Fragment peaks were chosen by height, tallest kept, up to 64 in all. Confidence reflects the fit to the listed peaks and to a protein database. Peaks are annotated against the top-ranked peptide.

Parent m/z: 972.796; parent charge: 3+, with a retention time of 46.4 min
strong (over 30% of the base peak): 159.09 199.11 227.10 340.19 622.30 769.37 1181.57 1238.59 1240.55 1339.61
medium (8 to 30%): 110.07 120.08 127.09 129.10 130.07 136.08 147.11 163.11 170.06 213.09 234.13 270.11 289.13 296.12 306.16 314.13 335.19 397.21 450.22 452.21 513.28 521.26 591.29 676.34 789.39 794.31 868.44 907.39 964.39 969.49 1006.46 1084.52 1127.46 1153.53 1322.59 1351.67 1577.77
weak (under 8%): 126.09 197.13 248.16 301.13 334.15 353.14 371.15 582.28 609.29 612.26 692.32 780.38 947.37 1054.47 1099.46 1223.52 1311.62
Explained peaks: 147.11: y1, 248.16: y2, 335.19: y3, 450.22: y4, 521.26: y5, 622.30: y6, 769.37: y7, 868.44: y8, 969.49: y9, 1084.52: y10, 1181.57: y11, 591.29: y11(2+), 1238.59: y12, 1351.67: y13, 676.34: y13(2+), 1577.77: y15, 789.39: y15(2+), 334.15: b2, 964.39: b7, 1127.46: b8, 1240.55: b9, 1339.61: b10, 129.10: y1-H2O, 582.28: y11-H2O(2+), 780.38: y15-H2O(2+), 947.37: b7-NH3, 1223.52: b9-NH3, 612.26: b9-NH3(2+), 1322.59: b10-NH3, 306.16: a2, 1099.46: a8, 1311.62: a10, 197.13: int VP, 199.11: int PE-CO, 213.09: int PD, 227.10: int PE, 270.11: int GPD, 296.12: int PDT-H2O, 301.13: int YH, 314.13: int PDT, 340.19: int PEL, 371.15: int GPDT, 397.21: int PELG, 513.28: int HYLV, 609.29: int PELGPD, 110.07: H immonium, 120.08: F immonium, 136.08: Y immonium, 159.09: W immonium
Proposed sequence: WFDTNYHYLVPELGPDTVFTADSTK
Confidence: almost certain, 99%
Theoretical neutral mass: 2915.3654 Da | Explained intensity: 88% | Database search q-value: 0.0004 | Neutral mass: 2915.366 Da | Stretches of unproven order: W1-F2, D3-H7, P11-E12

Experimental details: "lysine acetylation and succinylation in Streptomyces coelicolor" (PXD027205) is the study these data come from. Organism(s): Streptomyces coelicolor. Mycelium from TSB with 50 mM glucose was lysed in urea buffer with deacetylase inhibitors, TCA-precipitated and trypsin-digested. Acetyl- or succinyl-lysine peptides were enriched with antibody beads and run by nanoLC-MS/MS, data-dependent top 20, on a Q Exactive Orbitrap. Enzymatic digestion was performed using trypsin. Fragmentation by HCD; spectra measured on Q Exactive HF-X.